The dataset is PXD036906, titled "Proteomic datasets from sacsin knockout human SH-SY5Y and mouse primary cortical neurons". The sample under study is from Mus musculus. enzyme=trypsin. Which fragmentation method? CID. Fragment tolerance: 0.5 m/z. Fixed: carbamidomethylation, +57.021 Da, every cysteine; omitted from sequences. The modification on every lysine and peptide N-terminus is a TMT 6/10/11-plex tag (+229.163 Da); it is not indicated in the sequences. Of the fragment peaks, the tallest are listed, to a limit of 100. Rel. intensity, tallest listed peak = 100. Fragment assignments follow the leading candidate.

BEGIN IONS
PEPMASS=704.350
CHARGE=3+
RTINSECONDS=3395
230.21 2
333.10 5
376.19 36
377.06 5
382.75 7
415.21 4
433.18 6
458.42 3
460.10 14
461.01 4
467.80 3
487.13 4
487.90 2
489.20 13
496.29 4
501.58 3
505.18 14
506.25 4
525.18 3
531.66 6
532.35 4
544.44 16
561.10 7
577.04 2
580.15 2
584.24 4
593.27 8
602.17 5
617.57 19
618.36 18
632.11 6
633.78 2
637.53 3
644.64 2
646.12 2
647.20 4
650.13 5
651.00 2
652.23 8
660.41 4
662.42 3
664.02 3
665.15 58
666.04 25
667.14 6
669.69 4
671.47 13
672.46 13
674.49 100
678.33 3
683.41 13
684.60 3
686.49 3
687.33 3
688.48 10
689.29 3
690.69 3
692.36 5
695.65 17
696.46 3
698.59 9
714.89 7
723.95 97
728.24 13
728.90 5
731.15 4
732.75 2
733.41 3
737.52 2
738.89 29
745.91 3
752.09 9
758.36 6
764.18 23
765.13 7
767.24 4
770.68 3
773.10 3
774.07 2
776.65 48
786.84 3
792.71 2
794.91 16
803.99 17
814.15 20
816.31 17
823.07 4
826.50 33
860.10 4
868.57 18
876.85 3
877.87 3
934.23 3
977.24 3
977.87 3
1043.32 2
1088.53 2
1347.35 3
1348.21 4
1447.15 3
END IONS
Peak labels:
b(11)++ 674.49
b(12)++ 723.95
y(3)+ 665.15
y(1)+ 376.19
y(3)+ 13C 666.04
y(4)+ 764.18
b(10)++ or y(9)-H2O++ 617.57
b(14)++ 868.57
b(13)++ 803.99
b(13)-H2O++ 794.91
y(2)+ 505.18
p-H2O+++ 698.59
y(4)+ 13C 765.13
b(8)++ 531.66
y(1)+ 13C 377.06
y(10)++ 669.69
y(2)+ 13C 506.25
y(3)-H2O+ 647.20
b(2)+ 415.21
y(7)++ 525.18
Possible sequences:
1. ANPCTSMADGLVCEK | 99%
Share of listed intensity explained: 47%; Bond coverage: 7 of 14; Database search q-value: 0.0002; From protein: Attractin-like protein 1 (Atrnl1, Q6A051); Taxon: Mus musculus; Precursor neutral mass: 2110.028 Da; Stretches of unproven order: A1-N2, P3-T5, S6-A8, D9-L11